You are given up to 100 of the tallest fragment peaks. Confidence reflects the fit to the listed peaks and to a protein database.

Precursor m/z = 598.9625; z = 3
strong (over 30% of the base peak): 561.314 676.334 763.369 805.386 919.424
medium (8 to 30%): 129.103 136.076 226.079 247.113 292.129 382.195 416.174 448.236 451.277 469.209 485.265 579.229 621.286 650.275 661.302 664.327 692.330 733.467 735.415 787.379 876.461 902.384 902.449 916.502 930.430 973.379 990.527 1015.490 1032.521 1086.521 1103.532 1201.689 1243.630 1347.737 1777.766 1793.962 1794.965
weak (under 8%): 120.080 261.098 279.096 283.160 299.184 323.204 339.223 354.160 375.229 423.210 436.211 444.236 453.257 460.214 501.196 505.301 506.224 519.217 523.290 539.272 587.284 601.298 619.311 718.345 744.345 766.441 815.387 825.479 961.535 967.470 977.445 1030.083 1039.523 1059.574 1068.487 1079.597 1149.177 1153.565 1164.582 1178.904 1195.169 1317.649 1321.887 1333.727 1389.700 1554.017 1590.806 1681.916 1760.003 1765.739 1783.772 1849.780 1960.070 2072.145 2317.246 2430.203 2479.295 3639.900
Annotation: 292.129 -> y2 +SW | 448.236 -> y3 +R | 561.314 -> y4 +L | 676.334 -> y5 +D | 805.386 -> y6 +E | 919.424 -> y7 +N | 460.214 -> y7^2 | 1032.521 -> y8 +L | 1103.532 -> y9 +A | 416.174 -> b4 | 579.229 -> b5 +Y | 692.330 -> b6 +I | 763.369 -> b7 +A | 382.195 -> b7^2 | 876.461 -> b8 +L | 990.527 -> b9 +N | 1590.806 -> b14 | 787.379 -> y6-H2O | 902.384 -> y7-NH3 | 1015.490 -> y8-NH3 | 1086.521 -> y9-NH3 | 664.327 -> a6 | 279.096 -> int. DY | 136.076 -> imm(Y)
Suggested sequence: DGKDYIALNEDLRSW, probability 50%; alternatively DGKDYLALNEDLRSW, probability 50%
Mass alone cannot separate the I and L versions.

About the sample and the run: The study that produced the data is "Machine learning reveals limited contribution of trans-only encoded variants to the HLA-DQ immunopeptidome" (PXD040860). Sampled organism(s): Homo sapiens. Experimental condition: run type: fraction series; strain: IHW09023; material: HLA-homozygous B lymphoblastoid cells; medium: RPMI with 15% fetal bovine serum and sodium pyruvate; extract: HLA-DQ-bound peptides (SPVL3 antibody affinity eluate); fraction: RP-HPLC fraction 26. Peptides analyzed as is, no protease digest. The spectra were recorded on TripleTOF 5600.